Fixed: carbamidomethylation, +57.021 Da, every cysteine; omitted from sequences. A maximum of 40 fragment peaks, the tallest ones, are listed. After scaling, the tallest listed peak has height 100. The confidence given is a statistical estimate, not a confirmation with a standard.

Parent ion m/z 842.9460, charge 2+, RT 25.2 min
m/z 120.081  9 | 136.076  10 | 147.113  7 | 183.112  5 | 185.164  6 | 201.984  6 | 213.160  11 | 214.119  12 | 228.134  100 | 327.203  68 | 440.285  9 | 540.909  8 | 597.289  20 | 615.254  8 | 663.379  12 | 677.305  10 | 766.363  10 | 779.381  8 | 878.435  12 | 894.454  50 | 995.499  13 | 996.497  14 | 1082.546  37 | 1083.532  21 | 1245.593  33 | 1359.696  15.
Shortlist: {"LNVLYSTPSIYTDAK": "very high, 99%"}
Modified residues: none
Theoretical neutral mass: 1683.8720 Da
Precursor neutral mass: 1683.877 Da
Marked peaks: b2 = 228.13; b3 = 327.20; y8 = 894.45; y10 = 1082.55; y11 = 1245.59; y5 = 597.29; y9 isotope = 996.50; y9 = 995.50; NV internal = 214.12; VL internal = 213.16; Y immonium = 136.08; b4 = 440.29; y7-H2O = 779.38; y1 = 147.11; VL-CO internal = 185.16

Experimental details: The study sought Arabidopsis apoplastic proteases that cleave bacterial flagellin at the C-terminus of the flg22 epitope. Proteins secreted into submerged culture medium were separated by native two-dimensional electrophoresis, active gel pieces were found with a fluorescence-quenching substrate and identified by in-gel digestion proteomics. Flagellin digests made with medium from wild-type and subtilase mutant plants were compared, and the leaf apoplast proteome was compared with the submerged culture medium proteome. Sample conditions: organism: Arabidopsis thaliana; strain: Columbia; material: native 2D gel piece of submerged culture medium; genotype: wild type; medium: B5 liquid medium with 1% sucrose; extract: in-gel Lys-C/trypsin digest. Enzyme used for proteolysis: trypsin. Fragmentation: HCD; instrument: Q Exactive.